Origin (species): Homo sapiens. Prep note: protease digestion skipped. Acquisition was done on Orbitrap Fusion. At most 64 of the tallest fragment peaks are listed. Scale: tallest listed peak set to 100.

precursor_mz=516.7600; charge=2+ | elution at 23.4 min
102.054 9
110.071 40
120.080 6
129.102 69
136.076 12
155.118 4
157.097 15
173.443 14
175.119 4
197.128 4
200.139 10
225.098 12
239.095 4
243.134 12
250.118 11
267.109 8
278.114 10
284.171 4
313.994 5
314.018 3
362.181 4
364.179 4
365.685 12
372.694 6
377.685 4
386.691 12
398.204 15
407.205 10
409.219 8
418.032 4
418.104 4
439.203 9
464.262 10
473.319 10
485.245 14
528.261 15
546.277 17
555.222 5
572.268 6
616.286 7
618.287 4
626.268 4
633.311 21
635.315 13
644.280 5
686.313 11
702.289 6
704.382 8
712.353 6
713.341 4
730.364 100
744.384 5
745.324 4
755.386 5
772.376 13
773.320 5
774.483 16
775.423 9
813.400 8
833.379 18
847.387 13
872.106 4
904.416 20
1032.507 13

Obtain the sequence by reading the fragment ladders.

Precursor: m/z 516.7600; charge: 2+; neutral mass: 1031.505 Da.

Reading the y ions from the C-terminus, with water plus a proton (19.018) as the start:
y ion 398.204: +379.186 = a stretch that the mass alone does not identify
y ion 572.268: +174.064 = a gap (could be A + C, or S + S, in either order)
y ion 686.313: +114.045 = N
y ion 833.379: +147.066 = F
y ion 904.416: +71.037 = A
The gap from the last y ion to the whole peptide (MH+) is 128.10, which corresponds to K

The b ladder begins at 1.007 (a proton) and is read from the N-terminus:
b2 200.139: +199.132 = a gap (could be A + K, in either order)
b ion 635.315: +435.176 = a stretch that the mass alone does not identify
b ion 772.376: +137.061 = H
Delta (MH+ - H2O - last b): 242.13 = a gap (could be E + L/I, or K + N, in either order)

From these steps alone: KAFN<174.064>H<242.13>.

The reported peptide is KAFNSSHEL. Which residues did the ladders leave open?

174.064: SS, 174.064 by calculation
242.13: EL, 242.127 by calculation
Peptide mass: 1031.504 Da (calculated).

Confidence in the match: 99%
Peak identities: imm. H = 110.071, y8 = 904.416, y7 = 833.379, y3 = 398.204, b6 = 635.315, b7 = 772.376, precursor = 1032.507, b7^2+ = 386.691, y2-H2O = 243.134, y6 = 686.313, b2 = 200.139, imm. E = 102.054, imm. F = 120.080, y5 = 572.268, a7 = 744.384, b6-NH3 = 618.287, b7-H2O^2+ = 377.685